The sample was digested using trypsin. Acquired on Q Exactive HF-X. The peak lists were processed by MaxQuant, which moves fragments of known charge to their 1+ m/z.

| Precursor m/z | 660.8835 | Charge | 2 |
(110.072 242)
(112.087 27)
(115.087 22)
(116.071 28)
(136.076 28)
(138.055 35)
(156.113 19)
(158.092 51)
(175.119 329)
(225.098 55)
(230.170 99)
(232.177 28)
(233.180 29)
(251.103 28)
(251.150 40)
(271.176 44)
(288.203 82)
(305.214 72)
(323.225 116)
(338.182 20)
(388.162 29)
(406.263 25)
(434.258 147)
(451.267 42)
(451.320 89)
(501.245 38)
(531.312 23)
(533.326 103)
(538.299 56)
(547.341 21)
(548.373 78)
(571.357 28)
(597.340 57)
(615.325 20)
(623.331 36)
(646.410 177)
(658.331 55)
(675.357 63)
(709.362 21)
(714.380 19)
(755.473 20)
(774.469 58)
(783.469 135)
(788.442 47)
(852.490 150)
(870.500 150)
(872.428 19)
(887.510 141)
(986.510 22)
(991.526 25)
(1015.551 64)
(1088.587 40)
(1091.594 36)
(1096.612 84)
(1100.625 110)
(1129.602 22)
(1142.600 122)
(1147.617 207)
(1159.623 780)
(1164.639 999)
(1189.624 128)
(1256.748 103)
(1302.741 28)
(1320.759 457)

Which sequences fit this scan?
- [+304.2071]-EVLHSYLR | secure

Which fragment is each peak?
imm. H at 110.072 | imm. R-NH3 at 112.087 | imm. Y at 136.076 | y(1)-NH3 at 158.092 | y(1) at 175.119 | y(2)-NH3 at 271.176 | y(2) at 288.203 | cleaved tag at 305.214 | y(5)++ at 338.182 | internal-HSY at 388.162 | a(1) at 406.263 | b(1) at 434.258 | y(3) at 451.267 | internal-LHSY at 501.245 | b(2) at 533.326 | y(4) at 538.299 | b(3) at 646.410 | y(5)-NH3 at 658.331 | y(5) at 675.357 | a(4) at 755.473 | b(4) at 783.469 | y(6) at 788.442 | b(5)-H2O at 852.490 | b(5) at 870.500 | y(7) at 887.510 | b(6)-H2O at 1015.551 | p at 1320.759

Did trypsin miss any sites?
None.

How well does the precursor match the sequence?
m/z (calc) = 660.8834; error = +0.2 ppm.

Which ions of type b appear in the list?
b1, b2, b3, b4 and b5.

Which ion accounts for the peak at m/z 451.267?
At m/z 451.267: y(3), corresponding to the last 3 residues (YLR), charge 1+.